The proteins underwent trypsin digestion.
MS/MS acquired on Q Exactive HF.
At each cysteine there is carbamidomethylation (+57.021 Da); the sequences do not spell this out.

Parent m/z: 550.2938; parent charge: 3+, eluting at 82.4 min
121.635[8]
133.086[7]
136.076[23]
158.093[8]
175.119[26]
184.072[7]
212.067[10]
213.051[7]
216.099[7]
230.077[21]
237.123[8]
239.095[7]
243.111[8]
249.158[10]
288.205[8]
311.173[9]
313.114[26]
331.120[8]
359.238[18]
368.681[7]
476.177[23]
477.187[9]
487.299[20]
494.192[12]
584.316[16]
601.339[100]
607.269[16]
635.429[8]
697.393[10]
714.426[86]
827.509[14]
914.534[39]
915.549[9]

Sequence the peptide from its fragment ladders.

For precursor m/z 550.2938 and charge 3+: neutral mass 1647.860 Da.

From the C-terminus, the y series, with water plus one proton (19.018) as its origin:
y1 175.119: +156.101 = R
y2 288.205: +113.086 = L/I
y3 359.238: +71.033 = A
y4 487.299: +128.061 = Q
y5 601.339: +114.040 = N
y6 714.426: +113.087 = L/I
y7 827.509: +113.083 = L/I
y8 914.534: +87.025 = S
From: last y ion; to: whole peptide (MH+); difference: 734.33 = residues left unassigned

b ions: N-terminus first, starting mass one proton (1.007):
b2 230.077: +229.070 = a gap that could be D + N
b3 331.120: +101.043 = T
b4 494.192: +163.072 = Y
b5 607.269: +113.077 = L/I

Across the two ladders, b 607.269 to the complement of y 914.534: 128.07 = Q

From these steps alone: [229.070]TYLQSLLNQALR. L is written for L/I.

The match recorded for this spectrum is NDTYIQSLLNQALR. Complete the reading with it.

ND weighs 229.070, for the gap of 229.070.
Calculated mass 1647.858 Da; observed 1647.860 Da.

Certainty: 0.99
Marked peaks: 136.076 (imm(Y)) | 158.093 (y1-NH3) | 175.119 (y1) | 212.067 (b2-H2O) | 213.051 (b2-NH3) | 216.099 (int QS) | 230.077 (b2) | 243.111 (int NQ) | 288.205 (y2) | 313.114 (b3-H2O) | 331.120 (b3) | 359.238 (y3) | 476.177 (b4-H2O) | 487.299 (y4) | 494.192 (b4) | 584.316 (y5-NH3) | 601.339 (y5) | 607.269 (b5) | 697.393 (y6-NH3) | 714.426 (y6) | 827.509 (y7) | 914.534 (y8)